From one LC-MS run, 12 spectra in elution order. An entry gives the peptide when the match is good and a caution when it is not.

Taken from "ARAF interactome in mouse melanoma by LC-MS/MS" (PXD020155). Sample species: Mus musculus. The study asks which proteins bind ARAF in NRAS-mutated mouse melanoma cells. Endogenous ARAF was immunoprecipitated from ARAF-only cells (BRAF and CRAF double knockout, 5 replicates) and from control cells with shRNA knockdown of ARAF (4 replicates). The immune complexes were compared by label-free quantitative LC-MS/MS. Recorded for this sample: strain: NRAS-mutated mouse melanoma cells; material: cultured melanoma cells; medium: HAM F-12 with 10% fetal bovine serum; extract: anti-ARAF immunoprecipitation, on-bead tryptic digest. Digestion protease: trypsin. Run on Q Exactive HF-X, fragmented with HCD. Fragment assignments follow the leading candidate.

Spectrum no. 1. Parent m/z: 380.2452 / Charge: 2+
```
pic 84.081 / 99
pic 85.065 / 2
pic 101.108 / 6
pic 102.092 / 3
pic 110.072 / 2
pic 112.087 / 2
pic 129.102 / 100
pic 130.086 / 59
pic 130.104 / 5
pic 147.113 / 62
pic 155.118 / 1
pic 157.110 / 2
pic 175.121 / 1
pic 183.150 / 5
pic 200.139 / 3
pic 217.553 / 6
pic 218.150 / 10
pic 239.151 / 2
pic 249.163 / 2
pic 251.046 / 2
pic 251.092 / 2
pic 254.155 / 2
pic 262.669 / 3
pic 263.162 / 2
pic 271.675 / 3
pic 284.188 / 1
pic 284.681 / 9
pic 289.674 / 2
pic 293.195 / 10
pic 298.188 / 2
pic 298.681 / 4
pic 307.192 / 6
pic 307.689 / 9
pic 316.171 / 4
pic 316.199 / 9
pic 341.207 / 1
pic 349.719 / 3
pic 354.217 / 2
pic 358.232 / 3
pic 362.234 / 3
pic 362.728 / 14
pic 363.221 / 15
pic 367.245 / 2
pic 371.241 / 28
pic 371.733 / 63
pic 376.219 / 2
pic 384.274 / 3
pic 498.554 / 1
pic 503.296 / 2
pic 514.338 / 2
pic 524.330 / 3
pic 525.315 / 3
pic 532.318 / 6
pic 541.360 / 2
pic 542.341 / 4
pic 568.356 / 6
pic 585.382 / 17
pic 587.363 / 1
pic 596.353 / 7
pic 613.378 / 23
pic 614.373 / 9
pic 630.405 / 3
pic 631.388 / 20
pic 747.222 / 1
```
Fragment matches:
ion	m/z
y1	147.113
y2	218.150
y4	376.219
y5	532.318
y6	631.388
y6++	316.199
b3	384.274
b5	542.341
b5++	271.675
b6	613.378
b6++	307.192
y1-H2O	129.102
y1-NH3	130.086
y2-H2O	200.139
y6-NH3++	307.689
b3-NH3	367.245
b5-H2O	524.330
b5-NH3	525.315
b5-H2O++	262.669
b5-NH3++	263.162
b6-NH3	596.353
b6-H2O++	298.188
b6-NH3++	298.681
a1	101.108
a6	585.382
parent-H2O++	371.241
parent-NH3++	371.733
K-NH3 immonium	84.081
R-NH3 immonium	112.087
y1-H2O isotope	130.104
Ranking: {"KVRGTAK": 0.98}
Calculated mass: 758.4763 Da

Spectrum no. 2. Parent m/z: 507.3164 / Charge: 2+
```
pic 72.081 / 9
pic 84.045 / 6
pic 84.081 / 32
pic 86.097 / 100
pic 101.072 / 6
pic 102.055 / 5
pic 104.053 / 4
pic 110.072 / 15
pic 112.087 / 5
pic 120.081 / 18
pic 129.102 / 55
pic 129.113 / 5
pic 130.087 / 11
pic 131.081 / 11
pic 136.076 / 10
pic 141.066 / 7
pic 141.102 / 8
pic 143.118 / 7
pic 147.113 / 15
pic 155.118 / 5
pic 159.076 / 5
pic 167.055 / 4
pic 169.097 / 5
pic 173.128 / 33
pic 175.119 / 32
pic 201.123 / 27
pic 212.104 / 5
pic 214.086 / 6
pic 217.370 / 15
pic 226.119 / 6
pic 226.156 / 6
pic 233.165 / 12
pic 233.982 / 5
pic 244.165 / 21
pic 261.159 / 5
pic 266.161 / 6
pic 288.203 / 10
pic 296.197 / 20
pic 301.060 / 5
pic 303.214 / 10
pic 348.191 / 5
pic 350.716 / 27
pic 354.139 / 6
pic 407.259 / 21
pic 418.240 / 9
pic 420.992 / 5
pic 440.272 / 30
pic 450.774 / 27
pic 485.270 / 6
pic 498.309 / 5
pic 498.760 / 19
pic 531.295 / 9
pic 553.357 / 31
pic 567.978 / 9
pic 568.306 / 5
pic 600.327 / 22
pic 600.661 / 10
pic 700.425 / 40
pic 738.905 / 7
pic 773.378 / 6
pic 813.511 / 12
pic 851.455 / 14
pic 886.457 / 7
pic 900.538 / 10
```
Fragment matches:
ion	m/z
y1	175.119
y2	303.214
y3	440.272
y4	553.357
y5	700.425
y5++	350.716
y6	813.511
y6++	407.259
y7	900.538
y7++	450.774
b2	201.123
b3-H2O	296.197
a2	173.128
parent-H2O++	498.309
int IF-CO	233.165
int IF	261.159
int HK	266.161
int SIF	348.191
K-NH3 immonium	84.081
L/I immonium	86.097
H immonium	110.072
R-NH3 immonium	112.087
F immonium	120.081
R immonium	129.113
Ranking: {"LSIFIHKR": 0.99}
Calculated mass: 1012.6182 Da

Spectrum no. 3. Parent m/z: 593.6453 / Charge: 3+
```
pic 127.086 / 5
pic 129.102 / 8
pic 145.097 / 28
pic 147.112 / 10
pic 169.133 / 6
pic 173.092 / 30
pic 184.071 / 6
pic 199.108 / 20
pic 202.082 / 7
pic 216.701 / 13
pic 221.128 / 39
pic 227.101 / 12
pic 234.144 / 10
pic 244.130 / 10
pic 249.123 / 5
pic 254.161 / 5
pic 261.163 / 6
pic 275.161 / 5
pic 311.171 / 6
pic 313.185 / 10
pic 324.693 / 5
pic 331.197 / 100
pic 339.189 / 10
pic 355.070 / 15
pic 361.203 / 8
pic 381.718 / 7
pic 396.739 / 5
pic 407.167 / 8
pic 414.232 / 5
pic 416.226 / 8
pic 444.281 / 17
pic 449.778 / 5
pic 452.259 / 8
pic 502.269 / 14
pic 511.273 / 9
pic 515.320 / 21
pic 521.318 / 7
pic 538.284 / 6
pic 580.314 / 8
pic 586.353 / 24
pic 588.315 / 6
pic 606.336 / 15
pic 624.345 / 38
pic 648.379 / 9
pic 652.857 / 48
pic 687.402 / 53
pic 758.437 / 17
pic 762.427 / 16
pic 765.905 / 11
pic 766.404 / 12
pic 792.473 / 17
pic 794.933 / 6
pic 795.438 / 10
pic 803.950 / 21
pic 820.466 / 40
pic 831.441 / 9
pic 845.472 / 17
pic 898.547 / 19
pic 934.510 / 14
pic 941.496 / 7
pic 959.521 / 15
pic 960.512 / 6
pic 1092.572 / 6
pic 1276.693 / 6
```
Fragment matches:
ion	m/z
y9	898.547
y9++	449.778
y13++	652.857
y15++	765.905
b2	249.123
a2	221.128
y15++ isotope	766.404
Ranking: {"TFPEPGDHPGVLATGKR": 0.60}
Probable co-eluting peptide: ATPRPTPVNSATAALPSK, 3+, precursor 593.66. Ions: y1 147.112, b2 173.092, y2 234.144, y3 331.197, y4 444.281, y5 515.320, y6 586.353, b6 624.345, y7 687.402, y8 758.437, b8 820.466, y9 845.472, b9 934.510, y10 959.521, b11 1092.572

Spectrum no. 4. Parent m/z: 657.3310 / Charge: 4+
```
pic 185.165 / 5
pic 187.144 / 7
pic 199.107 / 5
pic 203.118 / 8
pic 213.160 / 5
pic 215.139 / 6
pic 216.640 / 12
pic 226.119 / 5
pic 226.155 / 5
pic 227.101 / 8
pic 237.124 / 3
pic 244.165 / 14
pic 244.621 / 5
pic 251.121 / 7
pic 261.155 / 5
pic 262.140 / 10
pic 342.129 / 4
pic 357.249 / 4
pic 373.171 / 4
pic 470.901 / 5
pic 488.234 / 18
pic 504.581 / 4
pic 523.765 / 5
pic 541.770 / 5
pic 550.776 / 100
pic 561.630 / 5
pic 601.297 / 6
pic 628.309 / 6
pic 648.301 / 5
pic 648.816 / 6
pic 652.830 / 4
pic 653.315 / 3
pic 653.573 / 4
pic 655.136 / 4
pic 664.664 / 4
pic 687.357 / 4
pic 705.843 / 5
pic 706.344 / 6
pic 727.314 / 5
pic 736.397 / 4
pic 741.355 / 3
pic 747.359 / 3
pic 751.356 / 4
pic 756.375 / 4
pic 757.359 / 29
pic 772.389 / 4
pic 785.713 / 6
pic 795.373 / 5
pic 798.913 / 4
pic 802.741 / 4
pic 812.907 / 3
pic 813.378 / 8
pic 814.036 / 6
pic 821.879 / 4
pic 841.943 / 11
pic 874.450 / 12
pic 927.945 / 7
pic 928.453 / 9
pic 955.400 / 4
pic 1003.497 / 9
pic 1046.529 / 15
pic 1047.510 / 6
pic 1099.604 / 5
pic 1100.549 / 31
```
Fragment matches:
ion	m/z
y2	244.165
y3	357.249
y6	772.389
b5	628.309
b11++	705.843
b11+++	470.901
b12++	756.375
b12+++	504.581
b13++	812.907
b15++	927.945
b16+++	664.664
b18+++	757.359
y2-H2O	226.155
b12-H2O++	747.359
parent-H2O++++	652.830
b11++ isotope	706.344
b15++ isotope	928.453
Ranking: {"QRVEDFNRHLDTLTEHYDIPK": 0.90}
Calculated mass: 2625.2936 Da

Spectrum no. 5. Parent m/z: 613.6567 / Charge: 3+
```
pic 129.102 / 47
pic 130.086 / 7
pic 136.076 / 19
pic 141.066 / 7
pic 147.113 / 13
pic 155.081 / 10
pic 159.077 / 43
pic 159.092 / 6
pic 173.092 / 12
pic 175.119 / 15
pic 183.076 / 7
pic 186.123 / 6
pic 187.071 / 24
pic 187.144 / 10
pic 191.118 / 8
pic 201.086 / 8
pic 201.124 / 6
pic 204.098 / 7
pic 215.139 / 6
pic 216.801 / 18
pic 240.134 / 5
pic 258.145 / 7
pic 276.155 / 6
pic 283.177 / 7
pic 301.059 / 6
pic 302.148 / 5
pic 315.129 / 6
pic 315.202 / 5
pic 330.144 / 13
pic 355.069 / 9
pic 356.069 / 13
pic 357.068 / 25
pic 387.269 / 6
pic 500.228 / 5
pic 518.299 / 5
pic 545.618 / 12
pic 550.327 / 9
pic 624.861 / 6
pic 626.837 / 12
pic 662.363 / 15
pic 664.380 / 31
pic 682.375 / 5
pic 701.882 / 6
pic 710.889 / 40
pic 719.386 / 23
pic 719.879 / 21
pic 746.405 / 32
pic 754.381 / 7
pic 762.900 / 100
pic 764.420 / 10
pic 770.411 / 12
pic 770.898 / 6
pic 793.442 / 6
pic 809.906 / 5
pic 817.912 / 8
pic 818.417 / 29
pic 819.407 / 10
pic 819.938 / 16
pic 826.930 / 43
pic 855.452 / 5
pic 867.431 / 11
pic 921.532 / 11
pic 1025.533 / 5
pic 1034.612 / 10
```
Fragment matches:
ion	m/z
y1	147.113
y2	276.155
y6	793.442
y7	921.532
y8	1034.612
y10++	624.861
y11++	682.375
y12++	710.889
y13++	746.405
y14++	819.938
y15++	855.452
b2	201.086
y1-H2O	129.102
y1-NH3	130.086
y2-H2O	258.145
y12-H2O++	701.882
b2-H2O	183.076
b3-H2O	330.144
a2	173.092
int IKEF	518.299
Ranking: {"EAFAGDDVIKEFLKEK": 0.99}
Calculated mass: 1837.9462 Da
Probable co-eluting peptide: DAQSNAARDFVNYLVR, 3+, precursor 613.64. Ions: y1 175.119, b2 187.071, b3 315.129, y3 387.269, y5 664.380, y8 1025.533

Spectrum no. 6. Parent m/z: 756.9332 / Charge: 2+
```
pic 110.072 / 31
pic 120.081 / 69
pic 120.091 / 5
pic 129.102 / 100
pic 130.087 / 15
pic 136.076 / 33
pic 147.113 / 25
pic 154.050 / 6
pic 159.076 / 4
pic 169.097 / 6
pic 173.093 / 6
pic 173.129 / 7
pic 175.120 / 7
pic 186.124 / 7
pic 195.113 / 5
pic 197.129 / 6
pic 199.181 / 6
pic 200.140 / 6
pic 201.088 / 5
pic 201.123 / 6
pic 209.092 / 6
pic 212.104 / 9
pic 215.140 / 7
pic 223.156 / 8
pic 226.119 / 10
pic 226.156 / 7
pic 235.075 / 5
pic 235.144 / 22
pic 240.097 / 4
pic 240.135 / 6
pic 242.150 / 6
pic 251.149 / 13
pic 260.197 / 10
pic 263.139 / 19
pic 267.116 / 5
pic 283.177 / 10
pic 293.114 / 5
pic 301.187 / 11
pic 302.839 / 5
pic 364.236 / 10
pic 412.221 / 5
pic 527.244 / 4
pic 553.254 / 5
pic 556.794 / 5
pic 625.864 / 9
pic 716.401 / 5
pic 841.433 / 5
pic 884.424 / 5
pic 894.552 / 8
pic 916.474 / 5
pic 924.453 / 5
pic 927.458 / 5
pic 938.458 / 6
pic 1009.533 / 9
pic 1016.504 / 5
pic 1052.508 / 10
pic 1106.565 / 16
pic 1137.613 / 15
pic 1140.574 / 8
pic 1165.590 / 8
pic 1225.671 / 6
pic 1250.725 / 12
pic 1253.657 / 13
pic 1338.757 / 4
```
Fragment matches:
ion	m/z
y1	147.113
y2	260.197
y7	894.552
y10	1250.725
y10++	625.864
b2	263.139
b9	1140.574
b10	1253.657
y1-H2O	129.102
y1-NH3	130.087
a2	235.144
a10	1225.671
F immonium	120.081
Y immonium	136.076
Ranking: {"YVLQDARFFLIK": 0.90}
Calculated mass: 1511.8500 Da

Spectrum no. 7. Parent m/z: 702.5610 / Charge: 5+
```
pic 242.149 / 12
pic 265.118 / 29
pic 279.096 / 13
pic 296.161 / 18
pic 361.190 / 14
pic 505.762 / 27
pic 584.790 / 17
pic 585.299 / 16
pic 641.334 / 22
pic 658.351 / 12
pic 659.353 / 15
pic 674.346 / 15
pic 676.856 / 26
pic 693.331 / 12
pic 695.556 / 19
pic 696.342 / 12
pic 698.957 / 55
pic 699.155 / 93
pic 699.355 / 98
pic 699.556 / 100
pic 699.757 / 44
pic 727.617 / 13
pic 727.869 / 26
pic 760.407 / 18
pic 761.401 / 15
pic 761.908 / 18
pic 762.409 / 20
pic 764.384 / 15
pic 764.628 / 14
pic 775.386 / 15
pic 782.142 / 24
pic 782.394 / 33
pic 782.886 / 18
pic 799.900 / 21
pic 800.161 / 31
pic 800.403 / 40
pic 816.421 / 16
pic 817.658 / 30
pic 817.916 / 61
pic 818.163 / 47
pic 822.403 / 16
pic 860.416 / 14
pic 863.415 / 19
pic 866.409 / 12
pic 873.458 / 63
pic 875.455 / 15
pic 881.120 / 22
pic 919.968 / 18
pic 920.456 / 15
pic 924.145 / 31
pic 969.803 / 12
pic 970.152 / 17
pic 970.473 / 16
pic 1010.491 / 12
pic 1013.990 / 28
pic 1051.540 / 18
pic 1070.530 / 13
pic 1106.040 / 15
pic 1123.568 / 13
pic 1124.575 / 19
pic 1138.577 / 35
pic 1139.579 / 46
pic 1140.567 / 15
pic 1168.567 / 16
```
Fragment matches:
ion	m/z
y7	816.421
y8	873.458
y9++	505.762
y11	1168.567
y11++	584.790
y12++	641.334
y13++	676.856
y15++	761.908
y24+++	881.120
y25+++	924.145
b2	242.149
y17-NH3++	875.455
y21-H2O++	1124.575
b3-NH3	296.161
b6-NH3	585.299
b7-H2O++	361.190
b15-NH3++	863.415
b16-NH3++	919.968
b18-NH3++	1013.990
b19-NH3++	1070.530
b20-NH3++	1106.040
parent-H2O^5	698.957
parent-NH3^5	699.155
parent-NH3^5 isotope	699.355
parent-NH3^5 2nd isotope	699.556
parent-NH3^5 3rd isotope	699.757
y15++ isotope	762.409
Ranking: {"QLAAAFHEEFVVREDLMGLAIGTHGSNIQQAR": 0.90}
Calculated mass: 3507.7681 Da

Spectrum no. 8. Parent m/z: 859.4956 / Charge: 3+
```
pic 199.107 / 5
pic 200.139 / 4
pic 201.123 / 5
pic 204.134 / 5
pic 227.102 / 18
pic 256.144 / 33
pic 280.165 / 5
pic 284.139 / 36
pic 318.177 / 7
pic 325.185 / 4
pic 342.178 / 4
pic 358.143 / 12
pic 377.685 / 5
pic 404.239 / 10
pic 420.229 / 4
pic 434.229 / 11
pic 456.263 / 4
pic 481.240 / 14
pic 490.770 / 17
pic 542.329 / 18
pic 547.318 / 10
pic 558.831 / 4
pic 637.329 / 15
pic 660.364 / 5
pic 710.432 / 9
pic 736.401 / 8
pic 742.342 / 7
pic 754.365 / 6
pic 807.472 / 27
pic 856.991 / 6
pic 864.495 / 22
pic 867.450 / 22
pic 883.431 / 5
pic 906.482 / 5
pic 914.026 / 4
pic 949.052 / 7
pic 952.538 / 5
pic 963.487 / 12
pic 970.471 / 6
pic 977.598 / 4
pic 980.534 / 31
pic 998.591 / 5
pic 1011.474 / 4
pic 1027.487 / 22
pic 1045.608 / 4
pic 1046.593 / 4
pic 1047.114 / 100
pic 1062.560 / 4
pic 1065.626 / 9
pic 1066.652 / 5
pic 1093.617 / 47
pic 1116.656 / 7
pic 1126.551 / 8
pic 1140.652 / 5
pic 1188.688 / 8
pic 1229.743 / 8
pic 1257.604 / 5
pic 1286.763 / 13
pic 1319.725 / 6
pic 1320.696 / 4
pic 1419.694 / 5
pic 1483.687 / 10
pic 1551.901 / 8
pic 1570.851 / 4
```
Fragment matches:
ion	m/z
y5	542.329
y8	807.472
y8++	404.239
y20++	949.052
y21++	998.591
y22++	1047.114
y24++	1188.688
b2	201.123
b8	864.495
b17++	856.991
y2-H2O	200.139
b3-H2O	280.165
int PVQ	325.185
Ranking: {"VTPWPVALPRPTAAAALGPPAPVQAK": 0.90}
Calculated mass: 2575.4639 Da
Probable co-eluting peptide: THLRDMIILPEMVGSM(+15.99)VGVYNGK, 3+, precursor 859.44. Ions: y2 204.134, y3 318.177, y4 481.240, y6 637.329, y7 736.401, b6 754.365, b7 867.450, y8 883.431, y9 970.471, b8 980.534, y10 1027.487, b9 1093.617, y11 1126.551, y14 1483.687

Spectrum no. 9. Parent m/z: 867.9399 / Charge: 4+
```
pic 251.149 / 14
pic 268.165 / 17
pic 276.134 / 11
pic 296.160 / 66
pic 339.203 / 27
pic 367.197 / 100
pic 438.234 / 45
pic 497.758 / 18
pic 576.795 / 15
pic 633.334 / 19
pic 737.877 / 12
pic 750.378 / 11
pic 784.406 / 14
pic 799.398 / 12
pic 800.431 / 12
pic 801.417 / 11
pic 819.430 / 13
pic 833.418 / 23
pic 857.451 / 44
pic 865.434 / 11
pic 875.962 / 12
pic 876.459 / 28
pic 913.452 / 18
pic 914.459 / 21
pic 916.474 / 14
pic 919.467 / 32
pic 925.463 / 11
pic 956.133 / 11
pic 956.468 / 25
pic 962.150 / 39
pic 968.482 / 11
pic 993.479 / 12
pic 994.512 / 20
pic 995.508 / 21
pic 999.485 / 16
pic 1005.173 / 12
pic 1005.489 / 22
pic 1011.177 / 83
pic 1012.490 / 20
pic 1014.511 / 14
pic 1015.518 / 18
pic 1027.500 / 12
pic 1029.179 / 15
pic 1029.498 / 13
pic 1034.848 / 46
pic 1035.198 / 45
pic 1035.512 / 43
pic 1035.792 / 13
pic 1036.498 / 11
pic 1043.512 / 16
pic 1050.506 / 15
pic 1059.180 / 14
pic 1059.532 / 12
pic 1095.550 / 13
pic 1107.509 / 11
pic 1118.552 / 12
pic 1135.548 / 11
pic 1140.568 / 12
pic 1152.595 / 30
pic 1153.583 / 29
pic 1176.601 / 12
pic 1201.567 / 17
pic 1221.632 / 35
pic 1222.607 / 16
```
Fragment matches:
ion	m/z
y7	800.431
y8	857.451
y9	994.512
y9++	497.758
y10	1095.550
y11	1152.595
y11++	576.795
y12++	633.334
y16++	819.430
y17++	875.962
y22+++	784.406
y24+++	876.459
y25+++	919.467
y26+++	962.150
y27+++	1011.177
y28+++	1034.848
b3	296.160
b4	367.197
b5	438.234
b13++	737.877
y11-NH3	1135.548
b11-H2O	1201.567
a3	268.165
a4	339.203
int FQ	276.134
y9 isotope	995.508
Ranking: {"(-17.03)-QLAAAFQEEFTVREDLMGLAIGTHGANIQQAR": 0.99}
Calculated mass: 3467.7256 Da

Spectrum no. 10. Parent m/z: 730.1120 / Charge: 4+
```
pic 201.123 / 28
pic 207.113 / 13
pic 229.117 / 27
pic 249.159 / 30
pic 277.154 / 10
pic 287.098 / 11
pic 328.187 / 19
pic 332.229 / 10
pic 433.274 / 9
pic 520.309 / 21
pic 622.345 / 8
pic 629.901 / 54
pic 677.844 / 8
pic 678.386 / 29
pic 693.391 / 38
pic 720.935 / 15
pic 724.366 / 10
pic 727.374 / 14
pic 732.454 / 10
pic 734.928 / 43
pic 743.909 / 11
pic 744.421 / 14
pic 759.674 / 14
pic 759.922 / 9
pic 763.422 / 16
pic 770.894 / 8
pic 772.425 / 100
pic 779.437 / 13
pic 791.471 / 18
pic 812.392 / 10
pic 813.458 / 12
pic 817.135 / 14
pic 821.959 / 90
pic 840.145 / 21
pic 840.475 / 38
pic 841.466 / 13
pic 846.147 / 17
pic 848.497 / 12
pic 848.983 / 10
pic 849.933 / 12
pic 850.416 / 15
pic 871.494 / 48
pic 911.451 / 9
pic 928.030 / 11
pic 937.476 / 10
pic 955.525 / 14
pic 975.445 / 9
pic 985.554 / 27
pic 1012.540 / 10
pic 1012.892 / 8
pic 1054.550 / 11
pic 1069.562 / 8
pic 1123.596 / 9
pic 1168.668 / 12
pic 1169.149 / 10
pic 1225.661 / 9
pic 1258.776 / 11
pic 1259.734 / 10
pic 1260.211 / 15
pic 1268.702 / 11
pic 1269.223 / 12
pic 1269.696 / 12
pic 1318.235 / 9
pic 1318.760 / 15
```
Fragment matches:
ion	m/z
y11++	677.844
y12++	727.374
y13++	770.894
y15++	849.933
y19+++	724.366
b8	975.445
a2	207.113
Ranking: {"SFDFIHLDPFGTSVNYLDSAFRNVR": 0.90}
Calculated mass: 2916.4195 Da

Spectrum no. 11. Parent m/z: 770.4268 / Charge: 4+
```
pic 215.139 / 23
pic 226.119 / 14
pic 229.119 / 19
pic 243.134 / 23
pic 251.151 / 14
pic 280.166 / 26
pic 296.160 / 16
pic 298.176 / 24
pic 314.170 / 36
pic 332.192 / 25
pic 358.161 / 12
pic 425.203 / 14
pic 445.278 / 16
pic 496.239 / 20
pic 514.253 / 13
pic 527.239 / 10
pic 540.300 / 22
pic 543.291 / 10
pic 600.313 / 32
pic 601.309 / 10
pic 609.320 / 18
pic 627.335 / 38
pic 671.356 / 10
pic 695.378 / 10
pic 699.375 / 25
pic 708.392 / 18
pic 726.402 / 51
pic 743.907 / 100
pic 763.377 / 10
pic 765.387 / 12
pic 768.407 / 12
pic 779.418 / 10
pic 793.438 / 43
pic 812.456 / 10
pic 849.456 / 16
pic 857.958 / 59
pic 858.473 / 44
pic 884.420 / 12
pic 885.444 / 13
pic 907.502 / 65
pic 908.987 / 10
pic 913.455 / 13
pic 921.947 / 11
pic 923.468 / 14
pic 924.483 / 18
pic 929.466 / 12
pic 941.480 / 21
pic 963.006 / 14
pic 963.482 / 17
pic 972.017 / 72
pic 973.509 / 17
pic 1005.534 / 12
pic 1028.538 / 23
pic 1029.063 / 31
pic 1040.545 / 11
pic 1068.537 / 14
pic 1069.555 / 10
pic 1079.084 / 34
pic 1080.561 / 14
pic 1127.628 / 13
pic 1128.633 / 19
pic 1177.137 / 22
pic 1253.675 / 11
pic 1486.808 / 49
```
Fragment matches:
ion	m/z
y3	332.192
y4	445.278
y11++	695.378
y12	1486.808
y12++	743.907
y13++	793.438
y14++	857.958
y15++	907.502
y16++	972.017
y18++	1079.084
y19++	1128.633
y20++	1177.137
b3	314.170
b5	514.253
b6	627.335
b7	726.402
y14-NH3++	849.456
y16-H2O++	963.006
b3-H2O	296.160
b4-H2O	425.203
b5-H2O	496.239
b6-H2O	609.320
b7-H2O	708.392
int TI	215.139
int EV	229.119
int LE	243.134
int LH	251.151
int PVT-H2O	280.166
int PVT	298.176
int EVE	358.161
int PVTIE	540.300
Ranking: {"EALEALVPVTIEVEVPFDLHRYIIGQK": 0.99}
Calculated mass: 3077.6801 Da

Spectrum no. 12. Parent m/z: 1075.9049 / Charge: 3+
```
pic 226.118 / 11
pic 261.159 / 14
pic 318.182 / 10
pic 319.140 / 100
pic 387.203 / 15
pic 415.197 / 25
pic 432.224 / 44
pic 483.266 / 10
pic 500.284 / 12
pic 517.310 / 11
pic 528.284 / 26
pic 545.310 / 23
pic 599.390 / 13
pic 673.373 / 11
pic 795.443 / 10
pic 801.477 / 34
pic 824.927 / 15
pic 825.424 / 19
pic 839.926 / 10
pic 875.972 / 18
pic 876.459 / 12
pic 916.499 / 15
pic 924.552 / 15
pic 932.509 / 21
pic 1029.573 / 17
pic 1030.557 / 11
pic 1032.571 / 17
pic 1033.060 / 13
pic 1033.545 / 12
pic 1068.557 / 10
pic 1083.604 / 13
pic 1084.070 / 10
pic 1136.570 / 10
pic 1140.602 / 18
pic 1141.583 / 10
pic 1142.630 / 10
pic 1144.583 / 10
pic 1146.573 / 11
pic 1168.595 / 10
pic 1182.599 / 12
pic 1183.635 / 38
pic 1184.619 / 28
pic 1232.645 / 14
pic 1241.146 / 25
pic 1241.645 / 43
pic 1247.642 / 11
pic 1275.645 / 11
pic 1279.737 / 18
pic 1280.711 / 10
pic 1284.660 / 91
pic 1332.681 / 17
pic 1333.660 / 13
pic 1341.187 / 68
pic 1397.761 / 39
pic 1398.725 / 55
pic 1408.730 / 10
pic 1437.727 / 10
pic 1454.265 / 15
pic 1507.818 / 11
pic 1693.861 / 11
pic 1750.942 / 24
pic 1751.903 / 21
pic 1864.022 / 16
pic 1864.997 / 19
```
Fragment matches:
ion	m/z
y5	673.373
y6	801.477
y7	916.499
y8	1029.573
y10	1279.737
y12	1507.818
y15	1750.942
y15++	875.972
y16	1864.022
y16++	932.509
y18++	1032.571
y21++	1183.635
y22++	1241.146
y23++	1284.660
y24++	1341.187
y25++	1397.761
y26++	1454.265
b3	319.140
b4	432.224
b5	545.310
y22-NH3++	1232.645
y23-H2O++	1275.645
y24-NH3++	1332.681
b4-NH3	415.197
b5-NH3	528.284
b11-H2O	1144.583
int FL	261.159
int GFL	318.182
y22++ isotope	1241.645
Ranking: {"NGFLLLSDSNTTVLGGEVEHLIDKWALQR": 0.99}
Calculated mass: 3224.6830 Da